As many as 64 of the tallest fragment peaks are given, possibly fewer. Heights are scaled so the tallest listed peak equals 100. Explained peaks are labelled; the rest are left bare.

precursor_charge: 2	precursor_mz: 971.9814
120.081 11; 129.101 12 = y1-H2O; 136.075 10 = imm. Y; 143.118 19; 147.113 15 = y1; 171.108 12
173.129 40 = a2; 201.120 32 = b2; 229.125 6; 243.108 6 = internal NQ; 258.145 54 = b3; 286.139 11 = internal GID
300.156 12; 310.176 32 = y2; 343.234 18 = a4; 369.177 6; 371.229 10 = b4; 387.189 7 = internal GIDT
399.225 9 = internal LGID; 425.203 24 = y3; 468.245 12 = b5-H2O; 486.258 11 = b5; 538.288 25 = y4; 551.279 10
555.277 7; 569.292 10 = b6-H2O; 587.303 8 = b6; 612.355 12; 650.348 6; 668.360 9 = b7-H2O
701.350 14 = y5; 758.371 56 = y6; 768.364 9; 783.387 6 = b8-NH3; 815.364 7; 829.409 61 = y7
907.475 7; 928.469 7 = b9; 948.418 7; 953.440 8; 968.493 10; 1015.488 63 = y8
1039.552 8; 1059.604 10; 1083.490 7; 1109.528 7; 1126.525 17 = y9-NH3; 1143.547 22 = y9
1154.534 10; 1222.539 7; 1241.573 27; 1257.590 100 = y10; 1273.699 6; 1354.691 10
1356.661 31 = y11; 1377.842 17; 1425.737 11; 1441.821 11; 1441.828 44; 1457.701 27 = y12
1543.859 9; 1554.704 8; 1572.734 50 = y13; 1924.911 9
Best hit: SLGIDTVNQWAGYLDYK
Conf.: 0.99
Molecular formula: C89H131N21O28; Calculated mass: 1941.9472 Da; Explained intensity: 70%; Neutral mass: 1941.948 Da; Order not shown by the fragments: S1-L2

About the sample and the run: The enzyme used for digestion was trypsin.